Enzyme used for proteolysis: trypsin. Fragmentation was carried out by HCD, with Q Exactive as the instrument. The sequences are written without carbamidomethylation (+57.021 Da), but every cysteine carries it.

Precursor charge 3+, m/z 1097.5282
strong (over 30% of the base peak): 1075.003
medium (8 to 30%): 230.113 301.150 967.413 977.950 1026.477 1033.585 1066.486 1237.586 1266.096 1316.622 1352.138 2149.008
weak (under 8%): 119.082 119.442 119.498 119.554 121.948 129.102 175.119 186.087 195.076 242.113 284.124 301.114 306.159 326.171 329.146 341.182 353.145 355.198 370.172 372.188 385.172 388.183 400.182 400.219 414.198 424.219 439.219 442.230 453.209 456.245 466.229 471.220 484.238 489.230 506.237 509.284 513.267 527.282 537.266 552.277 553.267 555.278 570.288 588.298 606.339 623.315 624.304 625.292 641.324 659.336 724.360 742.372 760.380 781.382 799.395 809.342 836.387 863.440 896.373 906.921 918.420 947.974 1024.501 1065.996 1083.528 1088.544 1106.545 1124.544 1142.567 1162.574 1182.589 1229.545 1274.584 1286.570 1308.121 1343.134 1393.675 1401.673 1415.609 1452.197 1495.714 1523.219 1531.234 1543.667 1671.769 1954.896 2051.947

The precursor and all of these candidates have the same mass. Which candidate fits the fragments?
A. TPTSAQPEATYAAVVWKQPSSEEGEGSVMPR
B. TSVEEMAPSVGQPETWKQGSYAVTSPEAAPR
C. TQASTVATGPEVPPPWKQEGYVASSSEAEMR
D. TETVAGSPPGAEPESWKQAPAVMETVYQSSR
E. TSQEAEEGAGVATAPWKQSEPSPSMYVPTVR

C, peptide TQASTVATGPEVPPPWKQEGYVASSSEAEMR. Counting the matched b and y ions gives 1 for A, 2 for B, 37 for C, 1 for D and 1 for E.

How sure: secure
Annotation:
m/z 175.119: y1
m/z 306.159: y2
m/z 506.237: y4
m/z 809.342: y7
m/z 896.373: y8
m/z 967.413: y9
m/z 1066.486: y10
m/z 1229.545: y11
m/z 1286.570: y12
m/z 1415.609: y13
m/z 1543.667: y14
m/z 1671.769: y15
m/z 836.387: y15++
m/z 1954.896: y17
m/z 977.950: y17++
m/z 2051.947: y18
m/z 1026.477: y18++
m/z 2149.008: y19
m/z 1075.003: y19++
m/z 1124.544: y20++
m/z 1237.586: y22++
m/z 1266.096: y23++
m/z 1316.622: y24++
m/z 1352.138: y25++
m/z 1401.673: y26++
m/z 1452.197: y27++
m/z 1495.714: y28++
m/z 1531.234: y29++
m/z 230.113: b2
m/z 301.150: b3
m/z 388.183: b4
m/z 489.230: b5
m/z 588.298: b6
m/z 659.336: b7
m/z 760.380: b8
m/z 1142.567: b12
m/z 1162.574: b22++
m/z 353.145: y6-NH3++
m/z 1065.996: y19-H2O++
m/z 1343.134: y25-H2O++
m/z 284.124: b3-NH3
m/z 370.172: b4-H2O
m/z 471.220: b5-H2O
m/z 570.288: b6-H2O
m/z 641.324: b7-H2O
m/z 742.372: b8-H2O
m/z 799.395: b9-H2O
m/z 326.171: PEV internal
m/z 385.172: TGPE internal
m/z 509.284: PPWK internal
m/z 606.339: PPPWK internal